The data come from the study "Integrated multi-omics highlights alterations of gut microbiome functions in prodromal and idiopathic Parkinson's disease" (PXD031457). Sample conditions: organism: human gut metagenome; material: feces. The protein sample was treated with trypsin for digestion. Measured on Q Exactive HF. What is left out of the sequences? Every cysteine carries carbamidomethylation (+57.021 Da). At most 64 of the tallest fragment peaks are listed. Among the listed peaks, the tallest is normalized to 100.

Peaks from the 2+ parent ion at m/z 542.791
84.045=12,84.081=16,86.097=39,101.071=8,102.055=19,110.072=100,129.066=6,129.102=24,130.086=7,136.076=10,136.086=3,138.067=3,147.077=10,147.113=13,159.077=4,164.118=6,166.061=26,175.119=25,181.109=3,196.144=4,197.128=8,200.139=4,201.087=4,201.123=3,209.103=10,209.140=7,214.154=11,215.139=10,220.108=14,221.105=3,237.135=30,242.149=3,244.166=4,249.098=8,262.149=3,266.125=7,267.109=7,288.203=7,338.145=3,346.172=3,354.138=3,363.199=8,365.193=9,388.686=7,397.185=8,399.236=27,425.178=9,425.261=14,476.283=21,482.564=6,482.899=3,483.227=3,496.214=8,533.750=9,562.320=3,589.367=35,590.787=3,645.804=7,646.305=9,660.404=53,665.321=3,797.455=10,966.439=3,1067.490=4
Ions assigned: 84.045 = immonium E-H2O, 86.097 = immonium L/I, 102.055 = immonium E, 110.072 = immonium H, 159.077 = b2, 175.119 = y1, 181.109 = int. HA-CO, 197.128 = int. LT-H2O, 209.103 = int. HA, 215.139 = int. LT, 249.098 = int. EH-H2O, 262.149 = y2, 267.109 = int. EH, 338.145 = int. EHA, 346.172 = y3-NH3, 354.138 = int. SEH, 363.199 = y3, 397.185 = a4, 399.236 = y7++, 425.178 = b4, 476.283 = y4, 496.214 = b5, 589.367 = y5, 660.404 = y6, 797.455 = y7
Sequence: ASEHAILTSR
Certainty: 99%
Also possible: -
Mods: none; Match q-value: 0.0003; Neutral mass: 1083.567 Da